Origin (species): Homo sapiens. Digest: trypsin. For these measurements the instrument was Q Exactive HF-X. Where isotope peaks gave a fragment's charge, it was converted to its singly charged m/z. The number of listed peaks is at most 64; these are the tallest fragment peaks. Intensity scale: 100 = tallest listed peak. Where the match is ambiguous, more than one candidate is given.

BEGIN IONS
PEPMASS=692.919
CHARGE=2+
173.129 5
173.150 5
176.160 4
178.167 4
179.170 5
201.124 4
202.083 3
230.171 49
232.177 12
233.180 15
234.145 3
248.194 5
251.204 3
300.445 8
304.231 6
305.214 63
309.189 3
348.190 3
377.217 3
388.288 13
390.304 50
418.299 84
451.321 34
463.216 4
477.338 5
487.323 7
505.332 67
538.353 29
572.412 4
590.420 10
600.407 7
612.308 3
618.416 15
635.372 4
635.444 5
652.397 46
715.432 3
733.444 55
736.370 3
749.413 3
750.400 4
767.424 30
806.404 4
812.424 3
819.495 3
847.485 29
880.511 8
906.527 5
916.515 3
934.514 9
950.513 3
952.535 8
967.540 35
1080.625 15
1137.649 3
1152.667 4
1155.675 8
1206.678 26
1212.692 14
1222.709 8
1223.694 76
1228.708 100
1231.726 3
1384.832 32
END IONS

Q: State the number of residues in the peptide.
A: 7 amino acid residues.

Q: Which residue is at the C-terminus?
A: Lysine [K].

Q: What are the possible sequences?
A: (+304.21)-LSIDNSK(+304.21)
P(correct): 99%
Runners-up: none close

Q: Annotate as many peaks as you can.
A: y1 +K(+304.21) at 451.321, y2 +S at 538.353, y3 +N at 652.397, y4 +D at 767.424, y5 +I at 880.511, y6 +S at 967.540, b1 +(+304.21)-L at 418.299, b2 +S at 505.332, b3 +I at 618.416, b4 +D at 733.444, b5 +N at 847.485, b6 +S at 934.514, y3-NH3 at 635.372, y4-H2O at 749.413, y4-NH3 at 750.400, y6-NH3 at 950.513, b2-H2O at 487.323, b3-H2O at 600.407, b4-H2O at 715.432, b6-H2O at 916.515, a1 at 390.304, a2 at 477.338, a3 at 590.420, a5 at 819.495, a6 at 906.527, parent at 1384.832, int(SI-CO) at 173.129, int(SI) at 201.124, int(NS) at 202.083, intact tag at 305.214

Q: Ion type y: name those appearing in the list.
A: y1, y2, y3, y4, y5 and y6.